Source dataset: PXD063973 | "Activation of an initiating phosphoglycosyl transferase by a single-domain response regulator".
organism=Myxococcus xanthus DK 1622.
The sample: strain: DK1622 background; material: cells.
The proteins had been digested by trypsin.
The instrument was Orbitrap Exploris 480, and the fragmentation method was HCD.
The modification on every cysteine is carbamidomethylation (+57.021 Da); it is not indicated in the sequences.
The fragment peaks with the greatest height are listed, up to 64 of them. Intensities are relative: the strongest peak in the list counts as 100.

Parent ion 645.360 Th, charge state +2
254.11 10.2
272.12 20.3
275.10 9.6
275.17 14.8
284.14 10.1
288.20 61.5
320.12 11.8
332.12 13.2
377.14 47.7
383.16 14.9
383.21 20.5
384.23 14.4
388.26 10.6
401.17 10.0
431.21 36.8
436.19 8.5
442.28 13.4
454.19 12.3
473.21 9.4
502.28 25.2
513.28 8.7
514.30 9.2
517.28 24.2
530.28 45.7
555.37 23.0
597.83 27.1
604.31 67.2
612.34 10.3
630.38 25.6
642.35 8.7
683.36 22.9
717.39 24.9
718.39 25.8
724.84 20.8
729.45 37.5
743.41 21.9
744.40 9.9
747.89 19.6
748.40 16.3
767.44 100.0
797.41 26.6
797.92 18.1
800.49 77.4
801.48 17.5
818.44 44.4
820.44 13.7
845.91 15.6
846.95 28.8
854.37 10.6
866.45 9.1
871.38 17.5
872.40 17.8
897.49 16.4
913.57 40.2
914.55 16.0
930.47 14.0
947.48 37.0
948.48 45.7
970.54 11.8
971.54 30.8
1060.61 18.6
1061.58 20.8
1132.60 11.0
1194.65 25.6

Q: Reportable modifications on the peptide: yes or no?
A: None.

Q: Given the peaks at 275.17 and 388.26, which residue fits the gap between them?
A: The gap amounts to 113.09; the matching residue is leucine or isoleucine (L/I) at residue mass 113.08.

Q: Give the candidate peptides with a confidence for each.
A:
- DNFLAVLELQK: high

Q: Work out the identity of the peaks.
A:
- y2, 275.17
- b3, 377.14
- y3, 388.26
- b4-NH3, 473.21
- y5, 630.38
- y6, 729.45
- y7, 800.49
- y8, 913.57
Likely interfering peptide: EAAEAAEQALETLSNDIR [z=3] - b3 272.12, y2 288.20, b4 401.17, y5 604.31, y6 717.39, y7 818.44, b9 871.38, y8 947.48